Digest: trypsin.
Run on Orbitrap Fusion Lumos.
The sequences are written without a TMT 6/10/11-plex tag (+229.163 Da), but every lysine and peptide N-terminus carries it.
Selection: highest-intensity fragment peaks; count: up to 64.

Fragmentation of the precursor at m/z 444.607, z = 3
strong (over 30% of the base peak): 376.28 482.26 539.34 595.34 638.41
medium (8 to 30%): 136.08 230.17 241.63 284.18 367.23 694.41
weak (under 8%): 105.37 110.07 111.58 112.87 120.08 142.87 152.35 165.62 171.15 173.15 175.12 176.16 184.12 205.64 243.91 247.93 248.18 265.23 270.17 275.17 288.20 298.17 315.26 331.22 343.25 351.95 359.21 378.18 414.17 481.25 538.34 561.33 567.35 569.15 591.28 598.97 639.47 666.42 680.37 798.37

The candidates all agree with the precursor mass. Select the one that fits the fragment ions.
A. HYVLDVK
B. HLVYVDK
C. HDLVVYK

Chosen: C (HDLVVYK).

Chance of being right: 99%
Marked peaks: 110.07 = imm. H | 136.08 = imm. Y | 184.12 = b_1^2 | 230.17 = intact tag | 241.63 = b_2^2 | 270.17 = y_2^2 | 298.17 = b_3^2 | 367.23 = b_1 | 376.28 = y_1 | 482.26 = b_2 | 539.34 = y_2 | 567.35 = a_3 | 595.34 = b_3 | 638.41 = y_3 | 666.42 = a_4 | 694.41 = b_4